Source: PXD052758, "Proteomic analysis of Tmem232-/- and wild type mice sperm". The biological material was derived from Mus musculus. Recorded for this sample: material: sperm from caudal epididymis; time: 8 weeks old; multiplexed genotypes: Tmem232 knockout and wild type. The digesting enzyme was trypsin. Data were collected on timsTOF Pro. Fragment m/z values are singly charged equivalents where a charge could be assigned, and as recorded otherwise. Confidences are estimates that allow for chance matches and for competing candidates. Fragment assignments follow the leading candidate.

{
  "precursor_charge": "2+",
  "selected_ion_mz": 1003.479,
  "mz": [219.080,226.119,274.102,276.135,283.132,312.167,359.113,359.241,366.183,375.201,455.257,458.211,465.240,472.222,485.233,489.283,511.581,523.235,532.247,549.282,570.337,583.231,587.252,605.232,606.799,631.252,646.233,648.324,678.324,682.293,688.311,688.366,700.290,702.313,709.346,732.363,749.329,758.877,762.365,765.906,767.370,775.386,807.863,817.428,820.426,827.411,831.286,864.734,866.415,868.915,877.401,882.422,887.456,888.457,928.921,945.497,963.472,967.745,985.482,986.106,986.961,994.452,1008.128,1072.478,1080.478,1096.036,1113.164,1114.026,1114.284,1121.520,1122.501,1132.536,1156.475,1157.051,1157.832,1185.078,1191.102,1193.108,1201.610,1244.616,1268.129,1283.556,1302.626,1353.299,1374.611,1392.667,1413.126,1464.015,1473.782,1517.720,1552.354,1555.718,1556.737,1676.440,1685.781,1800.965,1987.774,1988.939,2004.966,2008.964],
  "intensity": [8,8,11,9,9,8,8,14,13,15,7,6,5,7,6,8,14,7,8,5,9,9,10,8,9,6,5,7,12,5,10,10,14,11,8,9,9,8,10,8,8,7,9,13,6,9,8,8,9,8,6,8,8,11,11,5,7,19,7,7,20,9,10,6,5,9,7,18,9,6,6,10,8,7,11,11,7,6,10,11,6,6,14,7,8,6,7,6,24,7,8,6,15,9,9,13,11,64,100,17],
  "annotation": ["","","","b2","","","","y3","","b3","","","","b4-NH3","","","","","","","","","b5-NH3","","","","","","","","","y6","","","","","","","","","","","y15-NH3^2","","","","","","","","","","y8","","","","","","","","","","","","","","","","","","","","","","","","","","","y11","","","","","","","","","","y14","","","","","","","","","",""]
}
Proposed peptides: {"QFVNDTGLDEAQEAEAIR": "90%"}
Modified residues: none | Molecular formula: C84H132N24O33 | Cleavages seen: 7 of 17 | From protein: Zinc finger, MYND domain containing 12 (Zmynd12, A2BGJ5) | Protein positions: 269-286 | Precursor neutral mass: 2004.943 Da